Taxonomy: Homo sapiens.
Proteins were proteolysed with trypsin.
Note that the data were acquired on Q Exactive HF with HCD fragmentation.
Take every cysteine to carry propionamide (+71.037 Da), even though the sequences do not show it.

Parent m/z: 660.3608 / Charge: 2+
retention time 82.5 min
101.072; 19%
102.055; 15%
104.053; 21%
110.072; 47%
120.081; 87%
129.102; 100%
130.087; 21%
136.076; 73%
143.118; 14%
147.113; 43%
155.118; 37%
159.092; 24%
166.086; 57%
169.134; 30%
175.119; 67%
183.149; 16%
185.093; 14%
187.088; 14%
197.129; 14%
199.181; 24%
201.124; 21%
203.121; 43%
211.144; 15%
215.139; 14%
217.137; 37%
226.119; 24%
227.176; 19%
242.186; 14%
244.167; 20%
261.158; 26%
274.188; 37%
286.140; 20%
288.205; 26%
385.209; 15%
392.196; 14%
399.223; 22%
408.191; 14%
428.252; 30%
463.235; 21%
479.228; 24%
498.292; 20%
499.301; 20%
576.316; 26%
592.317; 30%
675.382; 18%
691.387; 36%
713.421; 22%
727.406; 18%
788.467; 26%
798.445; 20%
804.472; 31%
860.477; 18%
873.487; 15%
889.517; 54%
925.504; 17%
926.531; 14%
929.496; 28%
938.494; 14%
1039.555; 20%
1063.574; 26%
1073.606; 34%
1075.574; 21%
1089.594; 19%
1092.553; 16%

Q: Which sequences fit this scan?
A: VMDGLLVIAM[+15.9949]NK [strong, 85%]; else VM[+15.9949]DGLLVIAMNK [very weak, 10%]
Too few site-determining ions to place the modification firmly.

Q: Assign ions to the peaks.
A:
ion	m/z
y1	147.113
y2	261.158
y3	408.191
y4	479.228
y5	592.317
y6	691.387
y7	804.472
y10	1089.594
y1-H2O	129.102
y1-NH3	130.087
a2	203.121
imm. M	104.053

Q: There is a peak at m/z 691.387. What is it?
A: For m/z 691.387, the assignment is y6: the last 6 residues (VIAMNK), charge 1+.

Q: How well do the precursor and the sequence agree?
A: Expected m/z 660.3567; deviation +6.2 ppm.

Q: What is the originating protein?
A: Exosome complex component RRP45 (EXOSC9, Q06265), residues 216 to 227.